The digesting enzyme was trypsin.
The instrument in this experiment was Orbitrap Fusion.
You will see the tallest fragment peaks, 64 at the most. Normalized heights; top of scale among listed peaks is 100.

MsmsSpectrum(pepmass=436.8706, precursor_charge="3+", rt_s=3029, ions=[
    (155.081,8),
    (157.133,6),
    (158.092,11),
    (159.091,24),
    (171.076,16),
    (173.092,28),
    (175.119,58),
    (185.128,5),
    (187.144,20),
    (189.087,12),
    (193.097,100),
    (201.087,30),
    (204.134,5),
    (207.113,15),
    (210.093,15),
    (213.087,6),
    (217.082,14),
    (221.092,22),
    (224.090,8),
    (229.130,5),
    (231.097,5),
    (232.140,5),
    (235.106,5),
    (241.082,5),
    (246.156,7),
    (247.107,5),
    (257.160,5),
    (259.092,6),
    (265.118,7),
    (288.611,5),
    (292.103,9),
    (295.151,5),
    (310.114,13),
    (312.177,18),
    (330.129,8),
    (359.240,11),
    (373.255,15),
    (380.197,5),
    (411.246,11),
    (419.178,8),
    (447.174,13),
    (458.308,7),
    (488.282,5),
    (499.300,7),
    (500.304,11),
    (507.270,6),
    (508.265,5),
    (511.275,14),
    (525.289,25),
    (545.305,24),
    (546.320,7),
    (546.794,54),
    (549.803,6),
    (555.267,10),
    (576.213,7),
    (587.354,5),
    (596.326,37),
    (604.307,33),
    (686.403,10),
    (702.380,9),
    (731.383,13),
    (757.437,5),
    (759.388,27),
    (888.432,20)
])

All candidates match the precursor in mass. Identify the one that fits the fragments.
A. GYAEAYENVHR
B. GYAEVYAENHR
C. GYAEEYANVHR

Candidate C. Match counts for b and y ions: 6 for A, 5 for B and 9 for C.

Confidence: 0.99
Labelled peaks: 193.097 [a2], 175.119 [y1], 596.326 [y5], 759.388 [y6], 525.289 [y4], 221.092 [b2], 888.432 [y7], 312.177 [y2], 411.246 [y3], 158.092 [y1-NH3], 330.129 [internal AEE], 380.197 [y6++], 295.151 [y2-NH3], 508.265 [y4-NH3]
Probable co-eluting peptide: HGDHEWGDVVR (3+, m/z 436.20): 310.114 [b3], 373.255 [y3], 447.174 [b4], 488.282 [y4], 545.305 [y5], 576.213 [b5], 731.383 [y6]